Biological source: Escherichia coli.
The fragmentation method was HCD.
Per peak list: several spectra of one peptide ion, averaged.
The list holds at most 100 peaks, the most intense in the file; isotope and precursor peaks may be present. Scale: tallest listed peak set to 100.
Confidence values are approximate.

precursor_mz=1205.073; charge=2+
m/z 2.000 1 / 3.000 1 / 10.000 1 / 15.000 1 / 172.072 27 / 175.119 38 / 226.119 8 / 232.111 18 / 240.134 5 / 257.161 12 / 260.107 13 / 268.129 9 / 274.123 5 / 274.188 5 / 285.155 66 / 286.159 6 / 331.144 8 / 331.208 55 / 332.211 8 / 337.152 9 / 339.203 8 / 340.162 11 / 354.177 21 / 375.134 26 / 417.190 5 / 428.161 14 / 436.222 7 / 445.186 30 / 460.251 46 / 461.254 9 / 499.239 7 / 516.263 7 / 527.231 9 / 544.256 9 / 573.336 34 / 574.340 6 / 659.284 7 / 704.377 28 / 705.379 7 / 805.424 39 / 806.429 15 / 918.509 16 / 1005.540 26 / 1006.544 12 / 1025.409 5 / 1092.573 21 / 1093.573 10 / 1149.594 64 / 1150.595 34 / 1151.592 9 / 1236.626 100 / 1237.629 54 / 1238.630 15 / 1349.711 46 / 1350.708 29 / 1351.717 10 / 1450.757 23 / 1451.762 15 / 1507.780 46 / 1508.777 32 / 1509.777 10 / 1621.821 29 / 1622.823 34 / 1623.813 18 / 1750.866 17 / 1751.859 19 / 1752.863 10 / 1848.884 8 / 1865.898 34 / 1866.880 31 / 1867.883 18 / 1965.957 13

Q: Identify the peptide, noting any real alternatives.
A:
1. NGLC[Carbamidomethyl]VDENGTLSGSSLTMIEGVR: 0.99

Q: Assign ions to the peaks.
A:
- 172.07: b2
- 175.12: y1
- 232.11: int C[Carbamidomethyl]V-CO
- 257.16: a3
- 260.11: int C[Carbamidomethyl]V
- 268.13: b3-NH3
- 274.12: int LC[Carbamidomethyl]
- 274.19: y2
- 285.16: b3
- 286.16: b3 13C
- 331.14: int GLC[Carbamidomethyl]
- 331.21: y3
- 332.21: y3 13C
- 375.13: int C[Carbamidomethyl]VD
- 417.19: a4
- 428.16: b4-NH3
- 445.19: b4
- 460.25: y4
- 461.25: y4 13C
- 516.26: a5
- 527.23: b5-NH3
- 544.26: b5
- 573.34: y5
- 574.34: y5 13C
- 659.28: b6
- 704.38: y6
- 705.38: y6 13C
- 805.42: y7
- 806.43: y7 13C
- 918.51: y8
- 1005.54: y9
- 1006.54: y9 13C
- 1092.57: y10
- 1093.57: y10 13C
- 1149.59: y11
- 1150.60: y11 13C
- 1151.59: y11 13C2
- 1236.63: y12
- 1237.63: y12 13C
- 1238.63: y12 13C2
- 1349.71: y13
- 1350.71: y13 13C
- 1351.72: y13 13C2
- 1450.76: y14
- 1451.76: y14 13C
- 1507.78: y15
- 1508.78: y15 13C
- 1509.78: y15 13C2
- 1621.82: y16
- 1622.82: y16 13C
- 1623.81: y16 13C2
- 1750.87: y17
- 1751.86: y17 13C
- 1752.86: y17 13C2
- 1865.90: y18
- 1866.88: y18 13C
- 1867.88: y18 13C2

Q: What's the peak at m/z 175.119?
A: At m/z 175.119: y1, corresponding to the last residue (R), charge 1+.

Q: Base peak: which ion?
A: m/z 1236.626: y12, the last 12 residues (SGSSLTMIEGVR), charge 1+.

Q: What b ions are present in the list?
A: b2, b3, b4, b5 and b6.

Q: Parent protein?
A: N-acetylglucosamine-6-phosphate deacetylase (nagA, P0AF18), residues 296 to 318.